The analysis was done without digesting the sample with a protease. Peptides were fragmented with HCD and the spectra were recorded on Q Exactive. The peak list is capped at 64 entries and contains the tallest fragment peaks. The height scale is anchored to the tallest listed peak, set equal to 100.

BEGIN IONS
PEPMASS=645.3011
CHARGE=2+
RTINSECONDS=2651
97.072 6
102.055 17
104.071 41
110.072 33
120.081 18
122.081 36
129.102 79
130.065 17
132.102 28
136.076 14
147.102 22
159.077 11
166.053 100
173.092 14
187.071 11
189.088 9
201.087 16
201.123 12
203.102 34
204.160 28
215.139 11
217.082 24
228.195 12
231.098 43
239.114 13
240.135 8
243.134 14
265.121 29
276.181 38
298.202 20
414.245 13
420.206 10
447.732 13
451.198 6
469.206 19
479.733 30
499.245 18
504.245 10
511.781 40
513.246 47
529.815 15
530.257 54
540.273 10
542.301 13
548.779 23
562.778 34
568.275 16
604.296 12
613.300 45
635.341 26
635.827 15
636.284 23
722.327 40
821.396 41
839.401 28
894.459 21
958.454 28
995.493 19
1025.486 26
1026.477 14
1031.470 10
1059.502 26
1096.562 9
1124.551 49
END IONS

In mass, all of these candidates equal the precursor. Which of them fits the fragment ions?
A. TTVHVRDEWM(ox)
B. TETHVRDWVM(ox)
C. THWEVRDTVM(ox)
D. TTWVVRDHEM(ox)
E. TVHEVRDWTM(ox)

TETHVRDWVM(ox), choice B. Matched b and y fragment ions: 4 for A, 18 for B, 7 for C, 5 for D and 4 for E.

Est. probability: 99%
Fragment matches:
166.053 y1
530.257 y8^2+
1124.551 b9
513.246 b8^2+
613.300 precursor-CH4SO^2+
231.098 b2
821.396 y6
722.327 y5
562.778 b9^2+
203.102 a2
110.072 Imm-H
479.733 y7^2+
265.121 y2
958.454 y7
839.401 b7
1025.486 b8
1059.502 y8
636.284 precursor-H2O^2+
894.459 y7-CH4SO
469.206 b4
102.055 Imm-E
568.275 b5
447.732 y7-CH4SO^2+
239.114 TH internal
201.123 y2-CH4SO
420.206 b7^2+
504.245 b8-H2O^2+
451.198 y3